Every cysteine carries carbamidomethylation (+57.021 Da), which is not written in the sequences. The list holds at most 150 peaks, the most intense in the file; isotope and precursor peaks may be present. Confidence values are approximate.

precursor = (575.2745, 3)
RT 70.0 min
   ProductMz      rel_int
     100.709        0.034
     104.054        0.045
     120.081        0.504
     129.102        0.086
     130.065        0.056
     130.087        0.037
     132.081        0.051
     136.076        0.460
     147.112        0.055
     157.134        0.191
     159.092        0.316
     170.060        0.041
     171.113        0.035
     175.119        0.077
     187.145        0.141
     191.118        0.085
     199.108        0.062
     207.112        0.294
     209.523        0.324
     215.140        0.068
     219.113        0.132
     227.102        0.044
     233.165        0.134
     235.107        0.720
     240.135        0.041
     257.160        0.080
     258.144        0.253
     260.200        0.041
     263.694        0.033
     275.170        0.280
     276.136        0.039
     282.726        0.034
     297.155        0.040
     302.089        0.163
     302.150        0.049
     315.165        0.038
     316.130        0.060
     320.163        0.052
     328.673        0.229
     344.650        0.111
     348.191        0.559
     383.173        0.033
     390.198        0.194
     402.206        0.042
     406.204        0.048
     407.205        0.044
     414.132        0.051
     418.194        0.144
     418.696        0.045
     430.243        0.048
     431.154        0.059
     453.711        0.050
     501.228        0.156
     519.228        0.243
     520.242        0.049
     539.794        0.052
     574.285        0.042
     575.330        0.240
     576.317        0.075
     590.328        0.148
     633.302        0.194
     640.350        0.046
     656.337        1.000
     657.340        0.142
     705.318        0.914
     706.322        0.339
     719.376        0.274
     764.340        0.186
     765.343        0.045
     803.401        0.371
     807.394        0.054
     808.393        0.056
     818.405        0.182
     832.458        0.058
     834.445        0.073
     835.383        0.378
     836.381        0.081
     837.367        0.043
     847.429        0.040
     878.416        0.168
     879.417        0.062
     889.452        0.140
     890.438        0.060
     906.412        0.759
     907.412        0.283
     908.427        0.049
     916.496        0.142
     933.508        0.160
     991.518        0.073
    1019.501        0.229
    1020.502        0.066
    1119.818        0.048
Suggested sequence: YSRPEMAAIWEDQK (0.99)
Elemental formula: C76H114N20O24S
Monoisotopic mass: 1722.8036 Da
Precursor mass error: -1.1 ppm
Share of listed intensity explained: 44%
Cleavages seen: 8 of 13
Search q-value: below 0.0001
Protein: Adenylosuccinate lyase (BSQ49_03460, A0A3S6QMZ9)
Protein positions: 5-18
Matched peaks: immonium M 104.054 | y1-H2O 129.102 | y1-NH3 130.087 | immonium Y 136.076 | y1 147.112 | immonium W 159.092 | y2-H2O 257.160 | y2-NH3 258.144 | y2 275.170 | y5-NH3++ 344.650 | y3 390.198 | b7++ 418.194 | b7++ M+1 418.696 | internal WED 431.154 | b8++ 453.711 | y4-H2O 501.228 | b5 633.302 | y5 705.318 | y5 M+1 706.322 | b6 764.340 | b6 M+1 765.343 | y6 818.405 | b7 835.383 | b7 M+1 836.381 | a8 878.416 | a8 M+1 879.417 | y7 889.452 | b8 906.412 | b8 M+1 907.412 | b9 1019.501 | b9 M+1 1020.502

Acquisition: Sample details: organism: Liquorilactobacillus hordei; strain: TMW 1.1822; material: whole culture cells; treatment: none (single culture); time: 10 hour; medium: water kefir medium. Digestion: trypsin. Instrument and fragmentation method: Q Exactive HF, HCD.